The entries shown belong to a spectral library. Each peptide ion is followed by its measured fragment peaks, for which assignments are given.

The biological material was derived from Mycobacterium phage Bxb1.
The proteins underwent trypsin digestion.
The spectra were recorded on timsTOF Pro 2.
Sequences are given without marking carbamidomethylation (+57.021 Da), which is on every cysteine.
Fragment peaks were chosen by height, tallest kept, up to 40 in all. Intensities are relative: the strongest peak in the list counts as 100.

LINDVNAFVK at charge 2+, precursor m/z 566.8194
113.080	2	?
341.213	2	b(3)
369.143	2	?
400.179	2	internal DVNA
424.721	2	?
432.696	3	?
438.234	2	b(4)-H2O
443.190	2	?
456.243	5	b(4)
464.287	3	y(4)
487.766	2	?
497.200	2	?
514.225	3	?
516.215	2	?
529.238	2	?
548.250	2	?
578.328	13	y(5)
580.328	2	?
599.238	2	?
633.290	2	?
634.292	2	?
645.269	2	?
658.280	2	?
661.289	7	?
662.281	2	?
677.359	3	?
677.399	13	y(6)
715.336	2	?
732.353	2	?
760.358	3	?
774.378	3	?
792.422	11	y(7)
802.384	2	?
803.401	4	?
812.052	2	?
889.436	4	y(8)-NH3
906.463	100	y(8)
909.455	3	?
917.422	4	?
1019.547	6	y(9)
ID confidence: 0.99

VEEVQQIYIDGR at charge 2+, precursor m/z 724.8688
229.118	9	b(2)
232.139	5	y(2)
259.088	6	internal EE
347.165	13	y(3)
356.187	6	?
357.172	6	internal EVQ
358.159	54	b(3)
386.179	5	?
429.229	6	a(4)
457.227	23	b(4)
460.247	23	y(4)
486.216	6	internal EEVQ
488.245	5	y(8)-NH3^2
488.744	6	y(8)-NH3^2 isotope
496.759	8	y(8)^2
511.756	22	?
577.309	6	?
585.287	13	b(5)
587.266	7	?
598.312	5	?
601.813	7	y(10)-H2O^2
610.812	6	y(10)^2
615.279	8	?
623.312	100	y(5)
675.332	11	y(11)^2
706.856	4	?
707.363	5	?
713.345	24	b(6)
716.356	11	parent-NH3^2
727.363	5	?
728.354	5	?
736.395	65	y(6)
799.427	4	?
826.427	10	b(7)
847.425	6	y(7)-NH3
864.450	52	y(7)
975.482	7	y(8)-NH3
992.510	49	y(8)
1091.592	11	?
1092.587	11	?
ID confidence: 0.99